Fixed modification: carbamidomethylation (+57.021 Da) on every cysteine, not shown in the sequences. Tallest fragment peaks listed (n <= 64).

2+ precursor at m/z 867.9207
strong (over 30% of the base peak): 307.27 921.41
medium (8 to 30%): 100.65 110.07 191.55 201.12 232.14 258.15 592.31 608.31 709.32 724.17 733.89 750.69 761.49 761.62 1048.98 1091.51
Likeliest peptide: SLGIGSEGIPDQYADGR
Probability: 0.90
Calculated mass: 1733.8220 Da | Precursor error: +2.8 ppm | Neutral mass: 1733.827 Da | Residues whose order the peaks leave open: S1-L2, I4-E7, G8-I9, P10-D11, Q12-D15, G16-R17
Peak annotations: 201.12 = b2 | 232.14 = y2 | 258.15 = b3 | 709.32 = y6 | 921.41 = y8 | 1091.51 = y10

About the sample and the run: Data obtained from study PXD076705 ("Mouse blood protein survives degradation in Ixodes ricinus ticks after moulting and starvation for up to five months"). Organism(s): Ixodes ricinus. The study asks whether mouse blood proteins taken up by Ixodes ricinus larvae persist through moulting into nymphs and during later starvation, which is relevant to alpha-Gal sensitisation by ticks. Larvae were fed on mice and moulted into nymphs, and pooled nymphs were analysed at 0, 10 and 20 weeks of starvation. Unfed larvae served as the negative control. Pooled ticks were crushed in PBS with protease inhibitor, then reduced, alkylated and cleaned by SP3. Trypsin/Lys-C digest; nano C18 LC with a 66 min gradient; Q Exactive data-dependent acquisition, top 12. The peptides come from proteins digested with trypsin. Spectra were acquired by HCD fragmentation; the instrument was Q Exactive HF.